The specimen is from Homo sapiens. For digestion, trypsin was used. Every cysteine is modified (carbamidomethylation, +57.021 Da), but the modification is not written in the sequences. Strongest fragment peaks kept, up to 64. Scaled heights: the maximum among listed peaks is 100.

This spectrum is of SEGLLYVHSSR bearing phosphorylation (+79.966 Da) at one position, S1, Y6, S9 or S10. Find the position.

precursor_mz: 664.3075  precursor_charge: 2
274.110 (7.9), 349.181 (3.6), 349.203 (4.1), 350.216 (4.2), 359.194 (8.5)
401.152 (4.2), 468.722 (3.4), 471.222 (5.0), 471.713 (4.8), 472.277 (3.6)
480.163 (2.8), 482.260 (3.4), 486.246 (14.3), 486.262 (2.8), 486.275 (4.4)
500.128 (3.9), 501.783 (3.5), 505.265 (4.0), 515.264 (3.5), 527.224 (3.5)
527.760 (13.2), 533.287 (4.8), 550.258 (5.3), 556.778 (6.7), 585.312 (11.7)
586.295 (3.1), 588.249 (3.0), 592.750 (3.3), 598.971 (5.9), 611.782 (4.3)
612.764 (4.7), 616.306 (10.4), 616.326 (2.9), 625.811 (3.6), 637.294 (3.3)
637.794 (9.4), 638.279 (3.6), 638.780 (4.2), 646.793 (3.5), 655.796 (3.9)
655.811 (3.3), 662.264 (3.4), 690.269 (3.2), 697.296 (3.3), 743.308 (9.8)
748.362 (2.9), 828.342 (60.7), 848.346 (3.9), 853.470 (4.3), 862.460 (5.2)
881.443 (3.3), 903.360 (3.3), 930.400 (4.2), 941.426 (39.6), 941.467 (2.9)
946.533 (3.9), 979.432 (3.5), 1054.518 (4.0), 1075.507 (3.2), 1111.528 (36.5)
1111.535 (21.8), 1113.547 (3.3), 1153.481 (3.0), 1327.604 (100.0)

The answer is Y6, corresponding to SEGLLY[+79.9663]VHSSR. A modification at Y6 accounts for y4 at 486.246, y5 at 585.312 and b6 at 743.308, whereas one at S9 does not. The ions y4 at 486.246, y5 at 585.312 and b6 at 743.308 fit Y6 and not S10. Fits Y6, not S1: y6 at 828.342, y7 at 941.426 and y9 at 1111.528.

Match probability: 99%
Labelled peaks: 349.18 y3 | 486.25 y4 | 585.31 y5 | 828.34 y6 | 941.43 y7 | 471.22 y7^2 | 1054.52 y8 | 527.76 y8^2 | 1111.53 y9 | 743.31 b6 | 979.43 b8 | 1153.48 b10 | 611.78 y10-18^2 | 482.26 b5-18 | 655.80 precursor-17^2 | 1327.60 precursor | 480.16 internal Y[+79.9663]VH